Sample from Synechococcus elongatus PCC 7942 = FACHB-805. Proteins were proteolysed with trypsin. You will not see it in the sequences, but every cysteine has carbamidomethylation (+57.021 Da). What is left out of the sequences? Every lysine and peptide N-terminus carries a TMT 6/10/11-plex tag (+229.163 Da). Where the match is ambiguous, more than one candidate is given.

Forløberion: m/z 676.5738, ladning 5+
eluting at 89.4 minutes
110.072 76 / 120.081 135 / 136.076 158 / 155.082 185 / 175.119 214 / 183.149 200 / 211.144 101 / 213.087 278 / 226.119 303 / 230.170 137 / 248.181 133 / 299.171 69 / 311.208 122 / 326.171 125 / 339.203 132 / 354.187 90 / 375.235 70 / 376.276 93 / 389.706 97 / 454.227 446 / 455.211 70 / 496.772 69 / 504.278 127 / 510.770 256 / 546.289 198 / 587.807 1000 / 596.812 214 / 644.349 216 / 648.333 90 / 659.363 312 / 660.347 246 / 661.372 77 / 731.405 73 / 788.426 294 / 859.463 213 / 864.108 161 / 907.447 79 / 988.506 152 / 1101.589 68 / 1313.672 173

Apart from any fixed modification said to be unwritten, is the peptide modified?
No, there is none to report.

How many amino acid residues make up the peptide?
Residues: 31.

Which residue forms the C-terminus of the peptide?
R, arginine.

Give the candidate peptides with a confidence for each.
NPHEAEIATIPGAILVPLPDIEAGAGVETVR
Certainty: confident, 99%

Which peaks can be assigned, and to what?
ion	m/z
y1	175.12
y3	375.24
y4	504.28
y7	731.41
y8	788.43
y9	859.46
y10	988.51
y11	1101.59
y13	1313.67
b4^2	354.19
b5^2	389.71
b6	907.45
b6^2	454.23
b7^2	510.77
b8^2	546.29
b9^2	596.81
y13-H2O^2	648.33
b9-H2O^2	587.81
b10-H2O^2	644.35
internal PG	155.08
internal IP-CO	183.15
internal IP	211.14
internal PD	213.09
internal PGA	226.12
internal LPD	326.17
internal IPGA	339.20
internal PDIE	455.21
immonium H	110.07
whole tag	230.17

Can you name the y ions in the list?
y1, y3, y4, y7, y8, y9, y10, y11 and y13.